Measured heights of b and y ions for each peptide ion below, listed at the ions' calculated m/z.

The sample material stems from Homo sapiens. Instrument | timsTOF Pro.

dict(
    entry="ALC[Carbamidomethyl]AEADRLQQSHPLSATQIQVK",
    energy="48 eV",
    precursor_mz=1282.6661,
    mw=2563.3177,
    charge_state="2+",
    mz_array=[874.4993, 787.4672, 716.4301, 615.3824, 545.2388, 487.3239],
    intensity_array=[42, 33, 100, 69, 58, 14],
    ann=["y8", "y7", "y6", "y5", "b5", "y4"]
)

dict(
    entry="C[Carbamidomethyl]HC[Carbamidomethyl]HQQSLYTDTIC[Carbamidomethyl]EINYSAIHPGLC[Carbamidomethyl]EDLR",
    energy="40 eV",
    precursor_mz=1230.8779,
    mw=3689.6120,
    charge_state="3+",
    mz_array=[1366.5862, 1131.0381, 1023.9722, 1023.9269, 879.4356, 851.3035, 723.2450, 480.2344, 458.1275, 403.2299, 288.2030],
    intensity_array=[19, 21, 75, 91, 39, 91, 26, 56, 77, 100, 44],
    ann=["b22++", "y19++", "y17++", "b16++", "y15++", "b6", "b5", "y8++", "b3", "y3", "y2"]
)

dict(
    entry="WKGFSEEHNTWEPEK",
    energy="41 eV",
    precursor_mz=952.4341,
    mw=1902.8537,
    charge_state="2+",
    mz_array=[1115.4905, 1001.4476, 688.3301, 502.2508, 373.2082, 315.1815, 276.1554],
    intensity_array=[11, 29, 27, 72, 100, 48, 56],
    ann=["b9", "b8", "y5", "y4", "y3", "b2", "y2"]
)

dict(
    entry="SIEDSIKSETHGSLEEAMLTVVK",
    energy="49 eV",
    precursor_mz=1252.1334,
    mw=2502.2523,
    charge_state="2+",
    mz_array=[1276.6818, 1227.5852, 860.4360, 761.4590, 645.3090, 559.3813, 532.2249, 446.2973, 330.1660, 201.1234],
    intensity_array=[42, 40, 45, 53, 77, 100, 83, 96, 19, 19],
    ann=["y12", "b11", "b8", "y7", "b6", "y5", "b5", "y4", "b3", "b2"]
)

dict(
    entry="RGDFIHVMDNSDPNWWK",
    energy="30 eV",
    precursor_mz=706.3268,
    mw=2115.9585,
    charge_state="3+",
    mz_array=[1387.6060, 1292.5365, 1185.5470, 1161.4960, 1046.4690, 985.9338, 932.4261, 892.8941, 845.3940, 825.4366, 799.8544, 764.8355, 742.8330, 730.3671, 726.3682, 694.3066, 646.7719, 636.7932, 633.3143, 593.2771, 589.3093, 536.2557, 519.2714, 478.7422, 476.2252, 413.2219, 363.6877, 333.1921, 329.1568],
    intensity_array=[8, 14, 15, 25, 28, 12, 20, 37, 15, 13, 29, 25, 14, 23, 38, 24, 8, 32, 17, 14, 70, 41, 27, 33, 24, 53, 100, 6, 42],
    ann=["b12", "y10", "b10", "y9", "y8", "b16++", "y7", "b15++", "y6", "b7", "b14++", "y12++", "b13++", "y5", "b6", "b12++", "y10++", "b11++", "y4", "b10++", "b5", "b9++", "y3", "b8++", "b4", "b7++", "b6++", "y2", "b3"]
)

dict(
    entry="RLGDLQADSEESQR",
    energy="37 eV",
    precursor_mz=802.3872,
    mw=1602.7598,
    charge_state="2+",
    mz_array=[1162.5334, 869.4476, 754.4206, 735.3268, 683.3835, 555.3250, 519.2521, 442.2408],
    intensity_array=[30, 80, 89, 76, 39, 63, 100, 77],
    ann=["y10", "b8", "b7", "y6", "b6", "b5", "y4", "b4"]
)

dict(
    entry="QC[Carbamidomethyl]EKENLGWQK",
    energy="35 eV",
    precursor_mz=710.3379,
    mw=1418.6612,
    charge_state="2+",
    mz_array=[1131.5793, 1002.5367, 959.4251, 902.4036, 874.4418, 789.3196, 745.3992, 675.2767, 631.3562, 518.2722, 461.2507, 418.1391, 289.0965, 275.1714],
    intensity_array=[69, 17, 36, 61, 67, 100, 17, 17, 69, 70, 66, 19, 33, 80],
    ann=["y9", "y8", "b8", "b7", "y7", "b6", "y6", "b5", "y5", "y4", "y3", "b3", "b2", "y2"]
)